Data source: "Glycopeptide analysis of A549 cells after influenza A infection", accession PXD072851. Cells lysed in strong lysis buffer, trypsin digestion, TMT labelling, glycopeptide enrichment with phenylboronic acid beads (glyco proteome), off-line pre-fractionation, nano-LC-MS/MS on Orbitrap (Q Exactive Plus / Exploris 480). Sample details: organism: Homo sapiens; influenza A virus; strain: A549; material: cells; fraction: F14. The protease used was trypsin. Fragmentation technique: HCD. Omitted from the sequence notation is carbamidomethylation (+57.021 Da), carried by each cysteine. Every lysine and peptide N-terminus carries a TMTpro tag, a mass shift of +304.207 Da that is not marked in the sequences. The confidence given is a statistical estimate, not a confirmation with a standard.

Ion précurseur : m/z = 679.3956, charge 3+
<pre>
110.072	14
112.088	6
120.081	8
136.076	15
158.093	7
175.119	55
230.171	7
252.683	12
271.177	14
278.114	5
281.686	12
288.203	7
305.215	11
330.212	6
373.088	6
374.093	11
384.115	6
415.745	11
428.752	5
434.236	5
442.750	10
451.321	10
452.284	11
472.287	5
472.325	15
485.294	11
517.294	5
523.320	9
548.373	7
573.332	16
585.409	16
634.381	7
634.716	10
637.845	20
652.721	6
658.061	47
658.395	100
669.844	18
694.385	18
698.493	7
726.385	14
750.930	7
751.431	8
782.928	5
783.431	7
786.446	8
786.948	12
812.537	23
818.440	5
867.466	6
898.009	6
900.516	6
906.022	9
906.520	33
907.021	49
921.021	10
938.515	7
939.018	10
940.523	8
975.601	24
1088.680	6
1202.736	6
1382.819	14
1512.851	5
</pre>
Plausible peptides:
1. REPM(+15.99)NIYNLIAIIR 99%
Modifications: oxidation on M4
Calculated monoisotopic mass: 2035.1573 Da
Precursor mass error: +3.8 ppm
Matched intensity: 51%
Bond coverage: 10 of 13
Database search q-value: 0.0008
Source protein: Protein bicaudal D homolog 2 (BICD2, Q8TD16)
Position in protein: 622-635
Taxon: Homo sapiens
Precursor neutral mass: 2035.165 Da
Peak identities: {"658.395": "precursor-CH4SO³⁺ iso1", "175.119": "y1", "658.061": "precursor-CH4SO³⁺", "975.601": "y8", "812.537": "y7", "669.844": "b8²⁺", "573.332": "b2-NH3", "585.409": "y5", "472.325": "y4", "136.076": "immonium Y", "726.385": "b9²⁺", "1382.819": "y12-CH4SO", "271.177": "y2-NH3", "305.215": "tag ion", "288.203": "y2", "698.493": "y6", "783.431": "b10²⁺ iso1", "158.093": "y1-NH3", "112.088": "immonium R-NH3", "1202.736": "y10", "1088.680": "y9", "818.440": "b11²⁺", "782.928": "b10²⁺"}